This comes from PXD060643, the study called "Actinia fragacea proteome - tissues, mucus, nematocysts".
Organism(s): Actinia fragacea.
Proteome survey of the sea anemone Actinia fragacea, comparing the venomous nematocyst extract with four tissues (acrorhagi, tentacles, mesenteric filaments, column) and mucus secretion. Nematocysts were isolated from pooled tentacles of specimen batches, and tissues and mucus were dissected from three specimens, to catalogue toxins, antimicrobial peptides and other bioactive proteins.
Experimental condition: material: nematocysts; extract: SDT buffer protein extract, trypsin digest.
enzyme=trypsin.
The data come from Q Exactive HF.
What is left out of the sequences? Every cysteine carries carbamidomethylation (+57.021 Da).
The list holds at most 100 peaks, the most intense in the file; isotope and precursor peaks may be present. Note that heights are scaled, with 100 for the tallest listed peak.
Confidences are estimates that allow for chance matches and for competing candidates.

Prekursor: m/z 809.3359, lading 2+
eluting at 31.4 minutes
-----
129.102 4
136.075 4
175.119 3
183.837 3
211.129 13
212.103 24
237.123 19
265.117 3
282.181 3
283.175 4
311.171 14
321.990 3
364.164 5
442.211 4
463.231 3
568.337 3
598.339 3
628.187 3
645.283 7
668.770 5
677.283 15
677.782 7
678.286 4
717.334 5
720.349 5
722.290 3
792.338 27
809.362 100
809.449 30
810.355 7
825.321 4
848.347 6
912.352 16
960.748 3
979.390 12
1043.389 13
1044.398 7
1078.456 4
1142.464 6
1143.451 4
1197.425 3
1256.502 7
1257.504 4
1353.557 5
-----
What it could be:
  TYPNVMSM(ox)ENAGCK (confident)
Calculated monoisotopic mass: 1616.6633 Da | Error: -3.7 ppm | Share of listed intensity explained: 39% | Cleavages seen: 7 of 13 | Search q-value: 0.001 | Neutral mass: 1616.657 Da | Order taken from the database: T1-Y2, M8-A11, G12-K14
Interpreted peaks: 364.164 = y3; 825.321 = y7; 912.352 = y8; 1043.389 = y9; 1142.464 = y10; 1256.502 = y11; 1353.557 = y12; 677.283 = y12(2+); 265.117 = b2; 129.102 = y1-H2O; 979.390 = y9-CH4SO; 645.283 = y12-CH4SO(2+); 668.770 = y12-NH3(2+); 237.123 = a2; 311.171 = int. PNV; 442.211 = int. PNVM; 136.075 = immonium Y; 677.782 = y12(2+) iso1; 678.286 = y12(2+) iso2; 1044.398 = y9 iso1; 1257.504 = y11 iso1